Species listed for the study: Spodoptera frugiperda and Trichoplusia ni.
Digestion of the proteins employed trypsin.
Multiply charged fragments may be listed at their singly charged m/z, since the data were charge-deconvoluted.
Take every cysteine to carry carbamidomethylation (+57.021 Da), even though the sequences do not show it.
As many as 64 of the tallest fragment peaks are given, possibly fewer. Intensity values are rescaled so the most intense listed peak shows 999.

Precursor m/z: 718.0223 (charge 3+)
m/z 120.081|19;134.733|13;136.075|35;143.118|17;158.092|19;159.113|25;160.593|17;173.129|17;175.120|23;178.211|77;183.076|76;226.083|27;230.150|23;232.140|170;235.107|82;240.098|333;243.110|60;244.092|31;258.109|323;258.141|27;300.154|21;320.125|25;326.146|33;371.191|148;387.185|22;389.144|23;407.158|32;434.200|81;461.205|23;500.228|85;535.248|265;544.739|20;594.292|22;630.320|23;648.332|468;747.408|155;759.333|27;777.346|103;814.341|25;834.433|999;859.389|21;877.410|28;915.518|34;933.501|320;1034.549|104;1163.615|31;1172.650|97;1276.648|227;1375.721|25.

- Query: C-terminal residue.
  Arginine (R).

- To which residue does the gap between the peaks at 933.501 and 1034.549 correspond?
  They sit 101.048 apart, and that matches threonine (T) (residue mass 101.048).

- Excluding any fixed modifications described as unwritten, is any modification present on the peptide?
  Yes, this peptide has acetylation on the N-terminus.

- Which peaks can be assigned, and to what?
  y_1 (175.120); y_2 (232.140); y_4 (434.200); y_5 (535.248); y_6 (648.332); y_8 (834.433); y_9 (933.501); y_10 (1034.549); y_12 (1276.648); y_13 (1375.721); b_3 (258.109); b_4 (371.191); b_7 (777.346); y_1-17 (158.092); y_6-18 (630.320); b_2-18 (183.076); b_3-18 (240.098); b_7-18 (759.333); b_8-17 (859.389); int(EN-18) (226.083); int(NQ) (243.110); int(EN) (244.092); int(GLE) (300.154); int(SGLE) (387.185); int(ENY-18) (389.144); int(ENY) (407.158); imm(Y) (136.075)

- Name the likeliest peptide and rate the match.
  #1 (+42.01)-ASGLENYVNQTVSVITSDGR | firm, 99%